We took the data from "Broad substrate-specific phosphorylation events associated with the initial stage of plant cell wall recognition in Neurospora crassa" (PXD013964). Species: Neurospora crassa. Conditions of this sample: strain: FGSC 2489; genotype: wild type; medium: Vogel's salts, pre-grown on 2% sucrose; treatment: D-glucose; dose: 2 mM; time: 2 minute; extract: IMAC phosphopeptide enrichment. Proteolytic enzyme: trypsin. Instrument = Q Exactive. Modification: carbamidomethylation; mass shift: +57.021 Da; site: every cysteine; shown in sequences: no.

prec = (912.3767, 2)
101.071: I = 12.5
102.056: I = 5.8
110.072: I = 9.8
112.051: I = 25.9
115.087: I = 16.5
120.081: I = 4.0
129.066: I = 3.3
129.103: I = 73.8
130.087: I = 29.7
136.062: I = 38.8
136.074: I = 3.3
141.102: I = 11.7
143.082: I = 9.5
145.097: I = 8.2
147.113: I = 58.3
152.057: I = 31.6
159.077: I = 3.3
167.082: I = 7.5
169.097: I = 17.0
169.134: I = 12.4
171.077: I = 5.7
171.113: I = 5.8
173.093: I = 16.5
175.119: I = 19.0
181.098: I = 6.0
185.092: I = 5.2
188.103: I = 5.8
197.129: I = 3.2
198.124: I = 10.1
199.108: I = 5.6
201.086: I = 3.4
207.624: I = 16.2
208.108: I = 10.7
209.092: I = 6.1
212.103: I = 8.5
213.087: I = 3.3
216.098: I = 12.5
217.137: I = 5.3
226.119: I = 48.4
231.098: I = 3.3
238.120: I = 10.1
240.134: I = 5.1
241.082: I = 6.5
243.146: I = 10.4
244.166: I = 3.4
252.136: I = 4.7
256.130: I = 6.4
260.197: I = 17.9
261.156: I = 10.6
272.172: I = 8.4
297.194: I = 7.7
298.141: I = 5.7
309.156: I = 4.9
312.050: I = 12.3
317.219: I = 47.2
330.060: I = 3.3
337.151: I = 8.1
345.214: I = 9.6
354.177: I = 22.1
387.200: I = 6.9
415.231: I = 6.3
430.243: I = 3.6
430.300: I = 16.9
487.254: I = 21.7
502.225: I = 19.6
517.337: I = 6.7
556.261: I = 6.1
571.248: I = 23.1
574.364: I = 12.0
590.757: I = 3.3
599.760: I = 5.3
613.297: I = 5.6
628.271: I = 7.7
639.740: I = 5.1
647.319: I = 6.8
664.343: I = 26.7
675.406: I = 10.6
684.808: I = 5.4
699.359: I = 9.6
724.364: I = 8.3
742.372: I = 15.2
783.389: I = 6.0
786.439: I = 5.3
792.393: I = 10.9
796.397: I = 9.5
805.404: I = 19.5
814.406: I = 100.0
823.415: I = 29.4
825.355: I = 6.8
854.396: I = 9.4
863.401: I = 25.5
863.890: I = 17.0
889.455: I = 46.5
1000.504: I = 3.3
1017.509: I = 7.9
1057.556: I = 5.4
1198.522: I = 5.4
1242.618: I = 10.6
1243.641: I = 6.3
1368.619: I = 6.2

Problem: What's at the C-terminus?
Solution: The residue is lysine (K).

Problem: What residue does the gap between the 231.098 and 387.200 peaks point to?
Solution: The gap amounts to 156.102; the matching residue is arginine (R) at residue mass 156.101.

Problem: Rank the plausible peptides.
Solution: TERDS(ph)GQS(ph)QTGSLGLK
Match confidence: 90%

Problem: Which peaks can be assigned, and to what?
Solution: 101.071 -> imm(Q), 102.056 -> imm(E), 129.103 -> y1-H2O, 130.087 -> y1-NH3, 147.113 -> y1, 213.087 -> b2-H2O, 231.098 -> b2, 260.197 -> y2, 317.219 -> y3, 387.200 -> b3, 430.300 -> y4, 502.225 -> b4, 517.337 -> y5, 571.248 -> b5-H3PO4, 628.271 -> b6-H3PO4, 675.406 -> y7, 786.439 -> y8-NH3, 863.401 -> parent-H3PO4 2+, 1057.556 -> y11-H3PO4

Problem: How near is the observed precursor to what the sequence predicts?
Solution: Theoretical m/z = 912.3823, thus error = -6.1 ppm.

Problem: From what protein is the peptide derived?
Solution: MAP kinase activator (NCU06593, Q7S9S2), residues 95 to 110.

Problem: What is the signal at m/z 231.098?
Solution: m/z: 231.098 | Ion: b2 | Description: the first 2 residues (TE), charge 1+